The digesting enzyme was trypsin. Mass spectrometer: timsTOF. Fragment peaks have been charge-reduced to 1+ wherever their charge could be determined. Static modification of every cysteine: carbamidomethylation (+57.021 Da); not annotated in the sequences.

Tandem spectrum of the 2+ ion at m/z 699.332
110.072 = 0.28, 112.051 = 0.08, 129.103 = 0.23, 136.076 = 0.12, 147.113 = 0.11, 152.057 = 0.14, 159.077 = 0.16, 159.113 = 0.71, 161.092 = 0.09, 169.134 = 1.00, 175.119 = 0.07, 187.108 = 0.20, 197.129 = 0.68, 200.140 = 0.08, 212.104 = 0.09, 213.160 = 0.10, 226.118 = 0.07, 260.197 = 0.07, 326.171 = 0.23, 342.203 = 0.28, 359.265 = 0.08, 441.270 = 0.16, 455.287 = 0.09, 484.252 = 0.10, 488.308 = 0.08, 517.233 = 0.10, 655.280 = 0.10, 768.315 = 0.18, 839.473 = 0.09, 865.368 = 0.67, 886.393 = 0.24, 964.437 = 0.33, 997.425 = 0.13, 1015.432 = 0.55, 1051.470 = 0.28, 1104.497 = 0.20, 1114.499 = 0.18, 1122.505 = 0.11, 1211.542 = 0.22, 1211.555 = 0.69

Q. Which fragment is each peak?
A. 110.072 [Imm-H] | 159.113 [a2] | 161.092 [y2] | 187.108 [b2] | 326.171 [internal-PVE] | 484.252 [y5] | 517.233 [b10-H2O++] | 886.393 [y9] | 997.425 [y10-H2O] | 1015.432 [y10] | 1051.470 [b10] | 1114.499 [y11] | 1211.555 [y12]

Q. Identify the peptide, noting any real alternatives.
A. SVPVEGESEHVSAA - very strong, 99%

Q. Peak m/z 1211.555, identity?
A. m/z 1211.555 = y12; the last 12 residues (PVEGESEHVSAA), charge 1+.

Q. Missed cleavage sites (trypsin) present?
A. None were missed.

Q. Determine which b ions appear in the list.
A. b2 and b10.